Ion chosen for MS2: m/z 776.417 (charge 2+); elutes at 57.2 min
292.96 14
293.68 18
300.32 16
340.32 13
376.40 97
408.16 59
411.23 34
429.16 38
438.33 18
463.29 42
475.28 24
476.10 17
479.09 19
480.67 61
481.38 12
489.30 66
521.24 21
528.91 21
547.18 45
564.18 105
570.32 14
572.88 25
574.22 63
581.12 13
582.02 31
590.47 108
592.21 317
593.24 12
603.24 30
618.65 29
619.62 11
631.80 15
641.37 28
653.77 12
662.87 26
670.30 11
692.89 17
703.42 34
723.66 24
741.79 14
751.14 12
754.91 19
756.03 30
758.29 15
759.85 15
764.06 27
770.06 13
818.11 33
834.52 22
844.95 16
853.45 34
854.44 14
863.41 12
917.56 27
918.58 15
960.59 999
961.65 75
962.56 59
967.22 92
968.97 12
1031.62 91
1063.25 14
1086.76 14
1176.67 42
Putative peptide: YEDLAPC(+57.02)ITLK(+229.16), confident, 99%
PTMs: carbamidomethylation on C7 and a TMT 6/10/11-plex tag on K11; Calculated monoisotopic mass: 1550.8217 Da; Explained intensity: 65%; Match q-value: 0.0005; Order not fixed by the main ion series: Y1-D3, P6-C7
What each peak is:
292.96 14 n/a
293.68 18 n/a
300.32 16 n/a
340.32 13 n/a
376.40 97 y1
408.16 59 b3
411.23 34 n/a
429.16 38 n/a
438.33 18 n/a
463.29 42 n/a
475.28 24 n/a
476.10 17 n/a
479.09 19 n/a
480.67 61 n/a
481.38 12 n/a
489.30 66 y2
521.24 21 b4
528.91 21 n/a
547.18 45 n/a
564.18 105 a5 or y8-H2O 2+
570.32 14 n/a
572.88 25 y8 2+
574.22 63 b5-H2O
581.12 13 n/a
582.02 31 n/a
590.47 108 y3
592.21 317 b5
593.24 12 b5 isotope
603.24 30 n/a
618.65 29 n/a
619.62 11 n/a
631.80 15 n/a
641.37 28 n/a
653.77 12 n/a
662.87 26 n/a
670.30 11 n/a
692.89 17 n/a
703.42 34 y4
723.66 24 n/a
741.79 14 n/a
751.14 12 n/a
754.91 19 n/a
756.03 30 n/a
758.29 15 n/a
759.85 15 n/a
764.06 27 n/a
770.06 13 n/a
818.11 33 n/a
834.52 22 n/a
844.95 16 n/a
853.45 34 n/a
854.44 14 n/a
863.41 12 n/a
917.56 27 n/a
918.58 15 n/a
960.59 999 y6
961.65 75 y6 isotope
962.56 59 n/a
967.22 92 n/a
968.97 12 n/a
1031.62 91 y7
1063.25 14 n/a
1086.76 14 n/a
1176.67 42 b10

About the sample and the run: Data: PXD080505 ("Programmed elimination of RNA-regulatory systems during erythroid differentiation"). Organisms in this study: Homo sapiens and Mus musculus. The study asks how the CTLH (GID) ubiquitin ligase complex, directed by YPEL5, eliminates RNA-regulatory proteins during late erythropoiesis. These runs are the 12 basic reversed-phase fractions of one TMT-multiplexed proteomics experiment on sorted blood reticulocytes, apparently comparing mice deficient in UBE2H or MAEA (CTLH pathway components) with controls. Peptides were generated by digestion with trypsin. Precursor fragmentation: CID. Low-resolution MS/MS; allow 0.5 m/z on fragment masses.